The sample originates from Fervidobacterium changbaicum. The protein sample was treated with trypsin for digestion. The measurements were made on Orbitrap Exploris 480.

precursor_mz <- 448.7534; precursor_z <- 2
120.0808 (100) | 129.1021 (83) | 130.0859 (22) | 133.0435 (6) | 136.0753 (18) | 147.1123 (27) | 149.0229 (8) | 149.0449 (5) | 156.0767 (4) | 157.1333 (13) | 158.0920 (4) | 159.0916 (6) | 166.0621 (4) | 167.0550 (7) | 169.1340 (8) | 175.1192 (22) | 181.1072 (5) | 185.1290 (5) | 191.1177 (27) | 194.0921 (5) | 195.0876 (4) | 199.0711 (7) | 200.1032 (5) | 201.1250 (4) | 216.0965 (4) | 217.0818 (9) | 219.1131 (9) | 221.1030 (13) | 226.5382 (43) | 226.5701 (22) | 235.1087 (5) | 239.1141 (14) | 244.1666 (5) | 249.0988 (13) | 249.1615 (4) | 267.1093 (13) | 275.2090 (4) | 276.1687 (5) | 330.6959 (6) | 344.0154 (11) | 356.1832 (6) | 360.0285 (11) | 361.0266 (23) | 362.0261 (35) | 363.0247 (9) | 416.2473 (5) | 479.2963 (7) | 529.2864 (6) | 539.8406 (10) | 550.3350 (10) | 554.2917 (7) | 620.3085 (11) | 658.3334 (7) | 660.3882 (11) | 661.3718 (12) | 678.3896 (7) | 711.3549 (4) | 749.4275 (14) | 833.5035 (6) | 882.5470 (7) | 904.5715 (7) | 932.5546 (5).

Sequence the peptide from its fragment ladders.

The precursor at m/z 448.7534, charge 2+, has a neutral mass of 895.492 Da.

y-ion ladder, read starting at the C-terminus, from H2O plus a proton (19.018):
y1 147.1123: +128.0945 = K
y2 275.2090: +128.0967 = K
y4 479.2963: +204.0873 = a gap (could be F + G, in either order)
y5 550.3350: +71.0387 = A
y6 678.3896: +128.0546 = Q
y7 749.4275: +71.0379 = A
Step from the final y ion to the whole peptide (MH+): 147.07 = F

The steps fix FAQA(204.0873 Da)KK, where a mass stands for residues that they leave open.

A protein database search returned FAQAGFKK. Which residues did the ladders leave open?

Gap 204.0873 -> GF (204.090)
Whole peptide: calculated 895.492 Da, measured 895.492.

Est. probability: 0.99
Marked peaks:
y1: 147.1123
y2: 275.2090
y4: 479.2963
y5: 550.3350
y6: 678.3896
y7: 749.4275
b2: 219.1131
y1-H2O: 129.1021
y1-NH3: 130.0859
y6-NH3: 661.3718
a2: 191.1177
imm. F: 120.0808